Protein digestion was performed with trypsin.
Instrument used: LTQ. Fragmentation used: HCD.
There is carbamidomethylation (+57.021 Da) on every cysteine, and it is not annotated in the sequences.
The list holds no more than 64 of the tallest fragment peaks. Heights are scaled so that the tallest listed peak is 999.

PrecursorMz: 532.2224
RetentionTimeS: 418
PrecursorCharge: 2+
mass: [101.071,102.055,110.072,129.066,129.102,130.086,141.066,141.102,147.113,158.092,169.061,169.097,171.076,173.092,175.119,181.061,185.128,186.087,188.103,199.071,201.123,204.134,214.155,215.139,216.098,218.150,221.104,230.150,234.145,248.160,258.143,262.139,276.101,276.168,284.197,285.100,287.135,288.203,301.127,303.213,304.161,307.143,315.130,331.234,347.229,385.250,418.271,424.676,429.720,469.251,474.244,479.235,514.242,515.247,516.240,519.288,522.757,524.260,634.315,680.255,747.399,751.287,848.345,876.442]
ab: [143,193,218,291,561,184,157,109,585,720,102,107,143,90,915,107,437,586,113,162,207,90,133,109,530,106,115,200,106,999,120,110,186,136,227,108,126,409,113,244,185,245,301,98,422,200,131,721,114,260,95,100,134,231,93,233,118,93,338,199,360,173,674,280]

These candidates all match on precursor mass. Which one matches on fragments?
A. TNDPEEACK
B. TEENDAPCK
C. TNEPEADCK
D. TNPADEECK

D

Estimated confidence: 0.99
Fragment annotation: 424.68 = y7^2; 848.35 = y7; 147.11 = y1; 129.10 = y1-H2O; 216.10 = b2; 307.14 = y2; 680.26 = y5; 102.06 = imm(E); 130.09 = y1-NH3; 751.29 = y6; 199.07 = b2-NH3; 188.10 = a2